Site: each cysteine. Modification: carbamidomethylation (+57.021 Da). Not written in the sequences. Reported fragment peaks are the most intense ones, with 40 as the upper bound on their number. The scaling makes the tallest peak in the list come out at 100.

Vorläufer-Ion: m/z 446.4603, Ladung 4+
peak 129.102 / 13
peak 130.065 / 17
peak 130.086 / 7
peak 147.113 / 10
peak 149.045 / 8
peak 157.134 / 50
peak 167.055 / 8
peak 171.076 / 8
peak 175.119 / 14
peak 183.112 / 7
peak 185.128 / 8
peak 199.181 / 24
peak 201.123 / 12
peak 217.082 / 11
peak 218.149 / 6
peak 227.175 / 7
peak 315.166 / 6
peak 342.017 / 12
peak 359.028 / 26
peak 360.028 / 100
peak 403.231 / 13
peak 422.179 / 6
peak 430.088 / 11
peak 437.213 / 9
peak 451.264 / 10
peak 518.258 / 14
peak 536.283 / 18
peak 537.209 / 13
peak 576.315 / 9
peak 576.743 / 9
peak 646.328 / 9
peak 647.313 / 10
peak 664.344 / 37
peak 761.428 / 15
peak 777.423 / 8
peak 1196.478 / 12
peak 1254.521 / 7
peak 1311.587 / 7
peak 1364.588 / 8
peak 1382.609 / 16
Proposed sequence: AITDAASVQEQLDANAK with a calcium ion in place of two protons (+37.947 Da); the site is not settled
Conf.: toss-up, 40%
Ion assignments:
129.102 → y1-H2O
130.086 → y1-NH3
147.113 → y1
157.134 → a2
185.128 → b2
201.123 → y2-NH3
218.149 → y2
315.166 → y3-NH3
403.231 → y4
518.258 → y5
1311.587 → y12
1382.609 → y13

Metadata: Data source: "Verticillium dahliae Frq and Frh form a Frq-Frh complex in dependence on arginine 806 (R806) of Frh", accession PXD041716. Organism(s): Verticillium dahliae JR2. Sample conditions: strain: JR2; material: mycelium; medium: simulated xylem medium; time: 2 days; extract: GFP pull-down eluate. Cleavage enzyme: trypsin. Spectra were acquired on Q Exactive HF. Charge deconvolution was applied to those fragments whose charge was readable.